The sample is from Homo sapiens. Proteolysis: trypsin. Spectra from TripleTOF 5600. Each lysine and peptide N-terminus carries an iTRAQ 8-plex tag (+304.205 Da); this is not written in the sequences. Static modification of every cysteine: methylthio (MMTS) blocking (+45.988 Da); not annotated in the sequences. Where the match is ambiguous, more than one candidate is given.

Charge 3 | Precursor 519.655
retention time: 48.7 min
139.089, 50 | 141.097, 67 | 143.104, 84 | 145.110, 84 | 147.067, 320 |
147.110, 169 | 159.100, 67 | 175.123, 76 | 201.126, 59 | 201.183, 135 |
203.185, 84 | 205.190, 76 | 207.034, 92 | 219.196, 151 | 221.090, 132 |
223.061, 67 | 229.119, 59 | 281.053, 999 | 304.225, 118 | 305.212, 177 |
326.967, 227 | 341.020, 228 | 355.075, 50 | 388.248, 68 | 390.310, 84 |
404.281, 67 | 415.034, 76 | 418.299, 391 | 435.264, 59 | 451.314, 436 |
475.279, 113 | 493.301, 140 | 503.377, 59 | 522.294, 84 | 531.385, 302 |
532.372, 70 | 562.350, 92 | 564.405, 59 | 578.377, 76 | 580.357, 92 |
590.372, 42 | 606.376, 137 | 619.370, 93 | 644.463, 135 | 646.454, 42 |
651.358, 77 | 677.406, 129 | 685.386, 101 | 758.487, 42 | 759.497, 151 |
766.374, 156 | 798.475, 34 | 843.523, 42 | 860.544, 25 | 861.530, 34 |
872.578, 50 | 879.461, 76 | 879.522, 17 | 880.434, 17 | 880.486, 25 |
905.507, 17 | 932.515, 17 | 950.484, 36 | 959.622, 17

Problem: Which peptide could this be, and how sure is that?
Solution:
1. LILDLSM[+15.9949]K - 99%

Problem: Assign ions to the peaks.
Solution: 305.212 (cleaved tag) | 390.310 (a(1)) | 418.299 (b(1)) | 451.314 (y(1)) | 531.385 (b(2)) | 644.463 (b(3)) | 685.386 (y(3)) | 759.497 (b(4)) | 798.475 (y(4)) | 872.578 (b(5)) | 959.622 (b(6))

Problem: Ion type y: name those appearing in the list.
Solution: y1, y3 and y4.

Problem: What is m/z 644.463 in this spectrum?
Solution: At m/z 644.463: b(3), corresponding to the first 3 residues (LIL), charge 1+.

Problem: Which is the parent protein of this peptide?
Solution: Spermine synthase (SMS, P52788), residues 297 to 304.